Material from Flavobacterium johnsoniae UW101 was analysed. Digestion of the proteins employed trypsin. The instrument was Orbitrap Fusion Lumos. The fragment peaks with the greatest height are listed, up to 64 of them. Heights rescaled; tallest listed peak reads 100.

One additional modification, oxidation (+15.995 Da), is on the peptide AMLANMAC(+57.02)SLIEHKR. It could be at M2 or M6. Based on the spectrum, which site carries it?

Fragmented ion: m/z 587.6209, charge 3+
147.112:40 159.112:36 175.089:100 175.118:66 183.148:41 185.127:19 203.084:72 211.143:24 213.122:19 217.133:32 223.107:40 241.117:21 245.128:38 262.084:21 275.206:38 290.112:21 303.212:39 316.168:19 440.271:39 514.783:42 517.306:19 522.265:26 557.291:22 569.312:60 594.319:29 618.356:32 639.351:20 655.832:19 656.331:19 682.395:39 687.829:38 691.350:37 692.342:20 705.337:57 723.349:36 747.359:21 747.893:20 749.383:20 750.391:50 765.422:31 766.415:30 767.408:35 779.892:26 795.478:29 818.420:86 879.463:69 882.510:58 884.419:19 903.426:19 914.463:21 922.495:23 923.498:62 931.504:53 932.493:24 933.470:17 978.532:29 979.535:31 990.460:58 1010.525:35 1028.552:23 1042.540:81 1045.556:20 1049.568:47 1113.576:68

The residue carrying it is M6: AMLANM(+15.99)AC(+57.02)SLIEHKR. Looking at b2 at 203.084, y11 2+ at 687.829 and y12 2+ at 723.349, the match is with M6, not with M2.

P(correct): 99%
Fragment matches: 175.09 = a2, 175.12 = y1, 203.08 = b2, 303.21 = y2, 316.17 = b3, 440.27 = y3, 557.29 = y9 2+, 569.31 = y4, 655.83 = y11-CH4SO 2+, 656.33 = y11-CH4SO 2+ M+1, 682.40 = y5, 687.83 = y11 2+, 691.35 = y12-CH4SO 2+, 723.35 = y12 2+, 747.89 = y13-CH4SO 2+, 779.89 = y13 2+, 795.48 = y6, 882.51 = y7, 1042.54 = y8, 1113.58 = y9
Apparently also in the isolation window: MKVDVHAVNFTVDRK (3+, m/z 586.98): 147.11 = y1, 517.31 = y4, 618.36 = y5, 765.42 = y6, 879.46 = y7, 978.53 = y8, 1049.57 = y9